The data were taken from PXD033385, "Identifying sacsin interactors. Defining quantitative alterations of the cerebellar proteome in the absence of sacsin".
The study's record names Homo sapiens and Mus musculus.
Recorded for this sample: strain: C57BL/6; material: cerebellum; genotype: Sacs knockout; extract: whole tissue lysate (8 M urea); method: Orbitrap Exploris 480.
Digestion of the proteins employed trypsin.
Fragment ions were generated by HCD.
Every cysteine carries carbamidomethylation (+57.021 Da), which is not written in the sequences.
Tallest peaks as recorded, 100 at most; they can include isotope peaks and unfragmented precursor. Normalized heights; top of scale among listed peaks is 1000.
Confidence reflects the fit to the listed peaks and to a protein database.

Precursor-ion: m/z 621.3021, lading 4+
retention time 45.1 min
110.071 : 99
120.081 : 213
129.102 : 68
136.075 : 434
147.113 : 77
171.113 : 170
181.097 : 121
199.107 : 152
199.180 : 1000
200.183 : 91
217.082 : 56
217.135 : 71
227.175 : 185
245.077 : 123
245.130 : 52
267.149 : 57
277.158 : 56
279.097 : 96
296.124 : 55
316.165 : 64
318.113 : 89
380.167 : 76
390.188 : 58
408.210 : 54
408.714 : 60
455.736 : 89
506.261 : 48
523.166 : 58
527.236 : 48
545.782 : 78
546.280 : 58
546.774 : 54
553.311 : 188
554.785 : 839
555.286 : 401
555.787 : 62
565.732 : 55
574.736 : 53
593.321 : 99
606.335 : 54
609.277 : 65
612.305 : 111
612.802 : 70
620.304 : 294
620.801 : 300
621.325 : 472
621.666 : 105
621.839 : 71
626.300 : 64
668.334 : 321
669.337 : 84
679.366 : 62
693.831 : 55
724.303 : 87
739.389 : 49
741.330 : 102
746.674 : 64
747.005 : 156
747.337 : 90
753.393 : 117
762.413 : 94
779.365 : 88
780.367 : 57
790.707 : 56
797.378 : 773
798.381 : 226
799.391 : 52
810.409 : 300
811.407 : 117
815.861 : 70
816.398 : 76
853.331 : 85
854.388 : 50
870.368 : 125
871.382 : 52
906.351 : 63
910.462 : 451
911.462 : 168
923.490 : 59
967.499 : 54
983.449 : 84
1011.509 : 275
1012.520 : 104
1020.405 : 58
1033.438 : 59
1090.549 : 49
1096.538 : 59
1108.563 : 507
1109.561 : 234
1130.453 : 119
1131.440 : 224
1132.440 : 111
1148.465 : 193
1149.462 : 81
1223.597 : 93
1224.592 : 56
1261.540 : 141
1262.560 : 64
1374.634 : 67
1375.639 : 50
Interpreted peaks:
  147.113 y1 +K
  553.311 y4 +SYR
  277.158 y4++
  668.334 y5 +D
  797.378 y6 +E
  910.462 y7 +I
  455.736 y7++
  1011.509 y8 +T
  506.261 y8++
  1108.563 y9 +P
  554.785 y9++
  1223.597 y10 +D
  612.305 y10++
  693.831 y11++ +Y
  815.861 y13++ +DE
  227.175 b2 +LI
  606.335 b5 +QNH
  967.499 b8 +FVD
  1096.538 b9 +E
  1374.634 b11 +YD
  779.365 b19+++
  129.102 y1-H2O
  390.188 y6-H2O++
  1090.549 y9-H2O
  545.782 y9-H2O++
  199.180 a2
  171.113 internal PT-CO
  181.097 internal PT-H2O
  199.107 internal PT
  217.082 internal DE-CO
  245.077 internal DE
  279.097 internal YD
  380.167 internal QNH
  523.166 internal DEYD
  527.236 internal QNHF
  110.071 imm H
  120.081 imm F
  136.075 imm Y
  200.183 a2 M+1
  546.280 y9-H2O++ M+1
  555.286 y9++ M+1
  555.787 y9++ M+2
  612.802 y10++ M+1
  669.337 y5 M+1
  798.381 y6 M+1
  799.391 y6 M+2
  911.462 y7 M+1
  1012.520 y8 M+1
  1109.561 y9 M+1
  1224.592 y10 M+1
  1375.639 b11 M+1
Ranked matches:
- LIQNHFVDEYDPTIEDSYRK (very high)
Modifications: none
Molecular formula: C111H164N28O37
Calculated monoisotopic mass: 2481.1812 Da
Precursor error: -0.8 ppm
Share of listed intensity explained: 64%
Backbone bonds with an ion: 13 of 19
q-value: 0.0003
Neutral mass: 2481.179 Da
Order taken from the database: Q3-H5, F6-V7, S17-R19